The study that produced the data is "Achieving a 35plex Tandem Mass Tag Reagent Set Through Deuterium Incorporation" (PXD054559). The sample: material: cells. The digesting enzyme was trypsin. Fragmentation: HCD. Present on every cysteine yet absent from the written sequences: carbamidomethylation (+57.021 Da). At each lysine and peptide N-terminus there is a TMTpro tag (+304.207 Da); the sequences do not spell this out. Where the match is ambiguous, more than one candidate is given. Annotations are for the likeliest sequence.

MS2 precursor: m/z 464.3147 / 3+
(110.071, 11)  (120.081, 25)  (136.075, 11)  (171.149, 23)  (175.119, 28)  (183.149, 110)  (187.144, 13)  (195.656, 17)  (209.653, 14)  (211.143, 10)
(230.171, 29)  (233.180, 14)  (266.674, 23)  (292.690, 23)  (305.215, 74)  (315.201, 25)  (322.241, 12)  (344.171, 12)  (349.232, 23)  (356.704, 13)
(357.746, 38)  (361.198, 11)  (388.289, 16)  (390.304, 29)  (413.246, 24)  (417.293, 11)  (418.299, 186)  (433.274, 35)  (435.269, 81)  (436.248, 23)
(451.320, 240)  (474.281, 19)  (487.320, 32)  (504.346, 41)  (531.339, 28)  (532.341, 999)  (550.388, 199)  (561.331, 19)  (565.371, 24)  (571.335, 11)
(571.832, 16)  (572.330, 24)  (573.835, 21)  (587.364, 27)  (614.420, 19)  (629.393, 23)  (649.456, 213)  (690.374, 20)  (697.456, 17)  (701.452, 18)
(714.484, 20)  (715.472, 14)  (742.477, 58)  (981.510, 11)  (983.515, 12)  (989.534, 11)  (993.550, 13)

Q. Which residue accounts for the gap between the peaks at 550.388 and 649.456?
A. Gap of 99.068 observed, consistent with residue mass 99.068 for valine (V).

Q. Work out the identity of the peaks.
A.
y1 +K	451.320
y2 +V	550.388
y3 +V	649.456
y6++ +NPI	487.320
b1 +L	418.299
b2 +N	532.341
b3 +P	629.393
b4 +I	742.477
a1	390.304
a2	504.346
a4	714.484
internal-PI-CO	183.149
internal-PI	211.143
whole tag	305.215

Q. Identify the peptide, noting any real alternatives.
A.
* LNPIVVK, probability 0.99

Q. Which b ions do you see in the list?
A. b1, b2, b3 and b4.

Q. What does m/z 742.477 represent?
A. The peak at m/z 742.477 belongs to b4, i.e. the first 4 residues (LNPI), charge 1+.